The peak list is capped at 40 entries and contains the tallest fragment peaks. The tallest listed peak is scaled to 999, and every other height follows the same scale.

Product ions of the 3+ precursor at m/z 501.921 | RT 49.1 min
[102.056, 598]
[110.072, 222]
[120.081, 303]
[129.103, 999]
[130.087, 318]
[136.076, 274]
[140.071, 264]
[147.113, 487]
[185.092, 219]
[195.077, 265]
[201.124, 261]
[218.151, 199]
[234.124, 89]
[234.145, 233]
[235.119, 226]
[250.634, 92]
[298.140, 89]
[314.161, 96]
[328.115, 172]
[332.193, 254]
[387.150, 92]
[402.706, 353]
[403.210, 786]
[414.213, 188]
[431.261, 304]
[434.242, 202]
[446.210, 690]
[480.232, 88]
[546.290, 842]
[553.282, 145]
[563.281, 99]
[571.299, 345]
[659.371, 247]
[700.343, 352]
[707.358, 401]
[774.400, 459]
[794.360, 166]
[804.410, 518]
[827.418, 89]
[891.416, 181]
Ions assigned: y1 +K = 147.113, y2 +S = 234.145, y7 = 707.358, y8 +P = 804.410, y8++ = 402.706, b2 +HP = 235.119, b4 +PA = 403.210, b5++ +P = 250.634, b6 +A = 571.299, b7 +E = 700.343, y1-H2O = 129.103, y1-NH3 = 130.087, y4-NH3++ = 201.124, b3-H2O = 314.161, int. PAE = 298.140, int. PSSD = 387.150, int. PPAPA = 434.242, int. PPAPAE = 563.281, imm. E = 102.056, imm. H = 110.072
Proposed peptide: HPPAPAEPSSDLASK
Reliability: 0.99
PTMs: none
Monoisotopic mass: 1502.7365 Da
Intensity explained: 55%
Source protein: Ribosome-binding protein 1 (RRBP1, Q9P2E9)
Organism: Homo sapiens
Precursor neutral mass: 1502.741 Da
Stretches of unproven order: H1-P2, P3-A4, S9-A13

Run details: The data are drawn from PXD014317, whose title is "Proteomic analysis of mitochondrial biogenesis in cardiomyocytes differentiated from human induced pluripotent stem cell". Organisms in this study: Homo sapiens and Mus musculus. The sample: material: iPSC-derived cardiomyocytes; time: day 12 of differentiation; extract: mitochondria-enriched protein extract. Protease used: trypsin. For these measurements the instrument was Q Exactive.